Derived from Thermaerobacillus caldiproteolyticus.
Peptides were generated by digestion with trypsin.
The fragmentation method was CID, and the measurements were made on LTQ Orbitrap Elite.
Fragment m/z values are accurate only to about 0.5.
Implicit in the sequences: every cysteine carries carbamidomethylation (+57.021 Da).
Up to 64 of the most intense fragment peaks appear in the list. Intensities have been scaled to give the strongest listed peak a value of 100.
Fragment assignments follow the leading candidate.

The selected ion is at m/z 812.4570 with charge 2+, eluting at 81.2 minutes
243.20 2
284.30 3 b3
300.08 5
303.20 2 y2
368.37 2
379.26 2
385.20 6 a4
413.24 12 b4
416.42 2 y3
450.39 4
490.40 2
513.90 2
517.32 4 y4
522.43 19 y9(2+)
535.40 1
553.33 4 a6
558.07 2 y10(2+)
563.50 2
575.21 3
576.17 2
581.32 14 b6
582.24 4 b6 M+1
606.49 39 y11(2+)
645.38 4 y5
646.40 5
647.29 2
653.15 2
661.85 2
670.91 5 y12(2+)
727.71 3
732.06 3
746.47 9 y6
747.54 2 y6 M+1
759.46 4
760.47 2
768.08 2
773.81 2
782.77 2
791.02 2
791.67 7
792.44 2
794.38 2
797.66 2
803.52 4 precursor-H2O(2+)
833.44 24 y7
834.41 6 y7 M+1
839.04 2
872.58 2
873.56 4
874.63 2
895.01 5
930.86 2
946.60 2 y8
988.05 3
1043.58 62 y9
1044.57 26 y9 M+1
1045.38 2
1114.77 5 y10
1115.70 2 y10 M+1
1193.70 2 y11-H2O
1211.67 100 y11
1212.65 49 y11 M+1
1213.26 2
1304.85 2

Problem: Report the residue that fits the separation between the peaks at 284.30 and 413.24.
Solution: Between the peaks lies a gap of 128.94, matching glutamate (E), for which the residue mass is 129.04.

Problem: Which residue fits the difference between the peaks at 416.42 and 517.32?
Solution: Delta = 100.90; match: threonine (T) (residue mass 101.05).

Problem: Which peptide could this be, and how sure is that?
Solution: {"LGLEPAPISTQTLQR": "99%"}

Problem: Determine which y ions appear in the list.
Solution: y2, y3, y4, y5, y6, y7, y8, y9, y10, y11 and y12.

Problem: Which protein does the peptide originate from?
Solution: Adenylosuccinate lyase (HNR31_003655, A0A7W0C076), residues 202 to 216.

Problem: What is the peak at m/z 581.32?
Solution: Ion: b6. m/z: 581.32. Corresponds to the first 6 residues (LGLEPA), charge 1+.

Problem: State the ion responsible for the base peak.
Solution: It is y11 at m/z 1211.67: the last 11 residues (PAPISTQTLQR), charge 1+.